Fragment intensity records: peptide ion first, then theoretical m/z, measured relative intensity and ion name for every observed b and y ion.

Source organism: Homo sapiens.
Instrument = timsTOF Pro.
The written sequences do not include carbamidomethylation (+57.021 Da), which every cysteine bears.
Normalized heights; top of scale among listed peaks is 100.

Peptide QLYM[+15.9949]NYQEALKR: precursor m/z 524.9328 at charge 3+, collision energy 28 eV
- 242.150 (int. 89) b2
- 416.298 (int. 100) y3
- 487.335 (int. 36) y4
- 616.378 (int. 20) y5
- 666.292 (int. 55) b5
- 744.436 (int. 46) y6
- 907.500 (int. 45) y7

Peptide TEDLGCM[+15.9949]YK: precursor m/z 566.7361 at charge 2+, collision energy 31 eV
- 231.098 (int. 38) b2
- 310.176 (int. 13) y2
- 346.124 (int. 21) b3
- 457.212 (int. 7) y3
- 459.209 (int. 15) b4
- 617.242 (int. 32) y4
- 674.264 (int. 100) y5
- 676.261 (int. 16) b6
- 787.348 (int. 32) y6
- 902.375 (int. 75) y7
- 1031.417 (int. 12) y8

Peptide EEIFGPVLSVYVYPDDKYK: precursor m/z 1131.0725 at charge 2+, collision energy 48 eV
- 259.092 (int. 100) b2
- 310.176 (int. 91) y2
- 372.177 (int. 75) b3
- 438.271 (int. 49) y3
- 553.298 (int. 57) y4
- 576.266 (int. 96) b5
- 673.319 (int. 34) b6
- 765.378 (int. 33) y6
- 772.388 (int. 41) b7
- 885.472 (int. 32) b8
- 928.441 (int. 54) y7
- 972.504 (int. 31) b9
- 1027.510 (int. 40) y8
- 1071.572 (int. 48) b10
- 1190.573 (int. 30) y9
- 1289.641 (int. 12) y10
- 1376.673 (int. 47) y11
- 1496.767 (int. 32) b13
- 1685.879 (int. 12) y14

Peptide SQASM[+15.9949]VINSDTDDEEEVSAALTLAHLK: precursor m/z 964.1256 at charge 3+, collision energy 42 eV
- 216.098 (int. 30) b2
- 287.135 (int. 100) b3
- 374.167 (int. 35) b4
- 397.256 (int. 31) y3
- 398.258 (int. 37) y7++
- 468.293 (int. 40) y4
- 469.295 (int. 6) y9++
- 512.811 (int. 54) y10++
- 521.202 (int. 44) b5
- 562.345 (int. 43) y11++
- 581.377 (int. 35) y5
- 620.271 (int. 58) b6
- 682.425 (int. 49) y6
- 691.388 (int. 47) y13++
- 733.355 (int. 25) b7
- 755.909 (int. 49) y14++
- 795.509 (int. 34) y7
- 813.423 (int. 22) y15++
- 847.398 (int. 15) b8
- 866.546 (int. 21) y8
- 870.936 (int. 53) y16++
- 921.460 (int. 25) y17++
- 937.583 (int. 13) y9
- 978.973 (int. 46) y18++
- 1022.490 (int. 38) y19++
- 1024.615 (int. 13) y10
- 1049.457 (int. 16) b10
- 1079.511 (int. 34) y20++
- 1123.683 (int. 38) y11
- 1136.053 (int. 13) y21++
- 1185.587 (int. 59) y22++
- 1252.726 (int. 8) y12
- 1259.105 (int. 14) y23++
- 1302.621 (int. 41) y24++
- 1316.090 (int. 15) b25++
- 1338.139 (int. 31) y25++
- 1380.558 (int. 6) b13

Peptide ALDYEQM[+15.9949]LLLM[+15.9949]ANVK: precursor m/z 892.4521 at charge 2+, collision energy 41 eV
- 246.181 (int. 56) y2
- 300.155 (int. 42) b3
- 431.261 (int. 100) y4
- 463.219 (int. 57) b4
- 578.297 (int. 32) y5
- 592.261 (int. 56) b5
- 691.381 (int. 73) y6
- 720.320 (int. 12) b6
- 804.465 (int. 63) y7
- 867.355 (int. 23) b7
- 917.549 (int. 11) y8
- 980.439 (int. 21) b8
- 1093.523 (int. 23) b9
- 1192.643 (int. 25) y10
- 1321.685 (int. 10) y11

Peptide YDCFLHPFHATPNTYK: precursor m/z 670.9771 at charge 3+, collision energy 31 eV
- 279.098 (int. 28) b2
- 310.176 (int. 37) y2
- 411.224 (int. 57) y3
- 439.128 (int. 43) b3
- 466.235 (int. 48) y8++
- 467.200 (int. 20) b7++
- 525.267 (int. 34) y4
- 539.769 (int. 37) y9++
- 588.296 (int. 44) y10++
- 609.263 (int. 40) b9++
- 622.320 (int. 74) y5
- 644.782 (int. 32) b10++
- 656.825 (int. 100) y11++
- 695.306 (int. 44) b11++
- 699.281 (int. 13) b5
- 713.367 (int. 40) y12++
- 723.367 (int. 54) y6
- 786.902 (int. 35) y13++
- 794.404 (int. 36) y7
- 836.340 (int. 47) b6
- 866.917 (int. 61) y14++
- 924.430 (int. 42) y15++
- 931.463 (int. 35) y8
- 933.392 (int. 28) b7
- 1078.532 (int. 6) y9
- 1080.461 (int. 6) b8
- 1175.584 (int. 38) y10

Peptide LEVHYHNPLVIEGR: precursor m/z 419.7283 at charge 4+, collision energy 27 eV
- 232.140 (int. 38) y2
- 243.134 (int. 16) b2
- 361.183 (int. 60) y3
- 390.195 (int. 46) b6++
- 447.217 (int. 59) b7++
- 474.267 (int. 100) y4
- 479.261 (int. 34) b4
- 495.743 (int. 32) b8++
- 573.336 (int. 30) y5
- 642.325 (int. 60) b5
- 686.420 (int. 43) y6
- 751.394 (int. 28) b13++
- 779.383 (int. 40) b6
- 893.426 (int. 33) b7
- 1103.563 (int. 22) b9

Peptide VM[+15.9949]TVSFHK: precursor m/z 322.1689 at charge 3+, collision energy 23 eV
- 284.172 (int. 41) y2
- 348.159 (int. 45) b3
- 431.240 (int. 34) y3
- 518.272 (int. 34) y4
- 617.341 (int. 100) y5
- 718.388 (int. 14) y6

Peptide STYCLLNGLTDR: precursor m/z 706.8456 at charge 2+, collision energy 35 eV
- 290.146 (int. 67) y2
- 352.150 (int. 10) b3
- 391.194 (int. 56) y3
- 504.278 (int. 46) y4
- 512.181 (int. 73) b4
- 561.299 (int. 100) y5
- 625.265 (int. 56) b5
- 675.342 (int. 99) y6
- 738.349 (int. 22) b6
- 788.426 (int. 68) y7
- 852.392 (int. 14) b7
- 901.510 (int. 40) y8
- 909.413 (int. 38) b8
- 1061.541 (int. 67) y9
- 1123.545 (int. 10) b10
- 1224.604 (int. 20) y10

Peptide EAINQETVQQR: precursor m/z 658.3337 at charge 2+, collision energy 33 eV
- 303.178 (int. 44) y2
- 314.171 (int. 46) b3
- 428.214 (int. 21) b4
- 431.236 (int. 51) y3
- 530.305 (int. 20) y4
- 556.273 (int. 21) b5
- 631.352 (int. 100) y5
- 760.395 (int. 77) y6
- 888.453 (int. 35) y7
- 1002.496 (int. 20) y8
- 1115.580 (int. 9) y9
- 1186.617 (int. 54) y10

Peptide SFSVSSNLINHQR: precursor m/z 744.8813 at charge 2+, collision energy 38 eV
- 235.108 (int. 80) b2
- 303.178 (int. 17) y2
- 322.140 (int. 100) b3
- 421.208 (int. 13) b4
- 440.236 (int. 67) y3
- 508.240 (int. 7) b5
- 554.279 (int. 53) y4
- 595.272 (int. 11) b6
- 667.363 (int. 55) y5
- 709.315 (int. 21) b7
- 780.448 (int. 44) y6
- 822.399 (int. 23) b8
- 894.490 (int. 27) y7
- 981.522 (int. 64) y8
- 1068.554 (int. 52) y9
- 1167.623 (int. 18) y10
- 1186.585 (int. 18) b11
- 1254.655 (int. 18) y11

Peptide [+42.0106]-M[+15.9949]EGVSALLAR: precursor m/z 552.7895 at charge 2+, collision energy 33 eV
- 246.156 (int. 42) y2
- 319.096 (int. 36) b2
- 359.240 (int. 27) y3
- 376.117 (int. 52) b3
- 472.324 (int. 29) y4
- 475.186 (int. 28) b4
- 543.361 (int. 32) y5
- 562.218 (int. 17) b5
- 630.393 (int. 100) y6
- 729.462 (int. 28) y7
- 786.483 (int. 65) y8
- 915.526 (int. 73) y9

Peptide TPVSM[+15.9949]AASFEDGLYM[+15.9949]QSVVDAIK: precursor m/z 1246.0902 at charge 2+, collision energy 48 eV
- 331.234 (int. 74) y3
- 446.261 (int. 48) y4
- 532.244 (int. 46) b5
- 545.329 (int. 100) y5
- 603.281 (int. 33) b6
- 644.398 (int. 26) y6
- 674.318 (int. 93) b7
- 731.430 (int. 68) y7
- 761.350 (int. 47) b8
- 859.488 (int. 61) y8
- 908.418 (int. 32) b9
- 1006.524 (int. 60) y9
- 1152.488 (int. 32) b11
- 1169.587 (int. 49) y10
- 1209.509 (int. 17) b12
- 1322.593 (int. 33) b13
- 1485.657 (int. 26) b14

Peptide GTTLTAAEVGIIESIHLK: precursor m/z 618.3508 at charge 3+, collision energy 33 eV
- 373.208 (int. 33) b4
- 397.256 (int. 30) y3
- 420.253 (int. 47) y7++
- 474.256 (int. 33) b5
- 505.306 (int. 49) y9++
- 510.340 (int. 37) y4
- 554.840 (int. 57) y10++
- 597.372 (int. 35) y5
- 616.330 (int. 36) b7
- 654.880 (int. 46) y12++
- 690.398 (int. 30) y13++
- 726.414 (int. 100) y6
- 740.922 (int. 34) y14++
- 797.464 (int. 25) y15++
- 839.499 (int. 67) y7
- 901.463 (int. 23) b10
- 952.583 (int. 16) y8
- 1009.604 (int. 23) y9
- 1108.672 (int. 28) y10
- 1308.752 (int. 13) y12